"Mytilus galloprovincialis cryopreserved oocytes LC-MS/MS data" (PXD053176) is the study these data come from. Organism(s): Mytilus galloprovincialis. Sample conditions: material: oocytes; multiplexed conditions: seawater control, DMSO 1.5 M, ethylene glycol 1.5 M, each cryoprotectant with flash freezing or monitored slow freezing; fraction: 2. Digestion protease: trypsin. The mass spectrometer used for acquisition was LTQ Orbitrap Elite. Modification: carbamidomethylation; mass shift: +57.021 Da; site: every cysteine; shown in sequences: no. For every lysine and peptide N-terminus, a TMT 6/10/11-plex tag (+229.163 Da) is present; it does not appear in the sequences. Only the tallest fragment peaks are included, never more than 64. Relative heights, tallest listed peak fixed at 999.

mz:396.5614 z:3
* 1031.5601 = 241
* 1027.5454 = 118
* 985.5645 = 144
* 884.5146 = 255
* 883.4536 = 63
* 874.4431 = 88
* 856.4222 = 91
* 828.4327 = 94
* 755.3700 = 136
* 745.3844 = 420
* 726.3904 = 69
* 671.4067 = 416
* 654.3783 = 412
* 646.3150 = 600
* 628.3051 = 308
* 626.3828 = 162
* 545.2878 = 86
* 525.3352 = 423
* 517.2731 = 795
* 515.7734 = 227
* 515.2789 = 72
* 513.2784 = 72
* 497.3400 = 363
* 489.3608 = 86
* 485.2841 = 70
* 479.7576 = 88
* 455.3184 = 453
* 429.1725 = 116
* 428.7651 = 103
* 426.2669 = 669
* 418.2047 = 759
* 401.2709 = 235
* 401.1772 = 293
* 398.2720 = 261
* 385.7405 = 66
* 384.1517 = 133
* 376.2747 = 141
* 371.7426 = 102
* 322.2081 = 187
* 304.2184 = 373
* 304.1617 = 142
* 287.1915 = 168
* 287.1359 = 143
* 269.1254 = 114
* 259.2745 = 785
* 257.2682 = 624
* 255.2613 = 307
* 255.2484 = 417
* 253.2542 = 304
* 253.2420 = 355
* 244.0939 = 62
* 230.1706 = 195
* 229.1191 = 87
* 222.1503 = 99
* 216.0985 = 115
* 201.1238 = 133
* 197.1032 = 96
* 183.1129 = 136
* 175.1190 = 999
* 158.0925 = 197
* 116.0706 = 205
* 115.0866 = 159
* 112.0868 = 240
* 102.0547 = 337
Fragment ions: 175.12 [y1 +R] | 304.16 [y2 +E] | 418.20 [y3 +N] | 517.27 [y4 +V] | 646.32 [y5 +E] | 745.38 [y6 +V] | 287.19 [b1 +G] | 222.15 [b2²⁺ +R] | 671.41 [b4 +VE] | 385.74 [b5²⁺ +V] | 884.51 [b6 +N] | 158.09 [y1-NH3] | 287.14 [y2-NH3] | 401.18 [y3-NH3] | 628.31 [y5-H2O] | 426.27 [b2-NH3] | 525.34 [b3-NH3] | 654.38 [b4-NH3] | 201.12 [internal VE-CO] | 216.10 [internal NE-CO] | 229.12 [internal VE] | 244.09 [internal NE] | 102.05 [imm. E] | 112.09 [imm. R-NH3] | 230.17 [cleaved tag]
Sequence: GRVEVNER
Probability: 99%
Theoretical neutral mass: 1186.6621 Da; Bond coverage: 7 of 7; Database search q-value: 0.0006; Precursor neutral mass: 1186.662 Da; Order not fixed by the main ion series: none